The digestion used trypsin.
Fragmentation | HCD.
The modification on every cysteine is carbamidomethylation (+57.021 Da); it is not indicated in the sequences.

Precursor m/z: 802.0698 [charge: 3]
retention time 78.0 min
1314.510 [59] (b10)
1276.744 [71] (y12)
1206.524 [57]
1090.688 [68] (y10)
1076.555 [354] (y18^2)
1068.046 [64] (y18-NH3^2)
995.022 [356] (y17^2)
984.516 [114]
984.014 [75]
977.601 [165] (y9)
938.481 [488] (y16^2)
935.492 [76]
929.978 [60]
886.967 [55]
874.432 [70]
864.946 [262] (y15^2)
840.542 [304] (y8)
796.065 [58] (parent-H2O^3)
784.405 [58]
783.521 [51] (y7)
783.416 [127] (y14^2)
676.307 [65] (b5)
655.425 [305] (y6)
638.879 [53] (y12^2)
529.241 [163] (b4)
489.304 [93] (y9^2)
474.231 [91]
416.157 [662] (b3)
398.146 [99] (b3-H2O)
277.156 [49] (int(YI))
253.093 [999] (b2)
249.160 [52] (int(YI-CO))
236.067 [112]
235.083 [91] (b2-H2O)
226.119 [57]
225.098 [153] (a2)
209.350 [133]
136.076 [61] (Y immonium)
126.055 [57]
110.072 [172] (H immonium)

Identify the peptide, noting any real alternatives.
DHYIFYCEGELHGKPVRGVK
Probability correct: 99%
Could also be: -

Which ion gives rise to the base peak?
The peak at m/z 253.093 comes from b2, that is, the first 2 residues (DH), charge 1+.

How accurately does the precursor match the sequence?
Theoretical m/z 802.0671; mass error +3.4 ppm.

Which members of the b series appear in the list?
b2, b3, b4, b5 and b10.

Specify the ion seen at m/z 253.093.
m/z 253.093 represents b2, namely the first 2 residues (DH), charge 1+.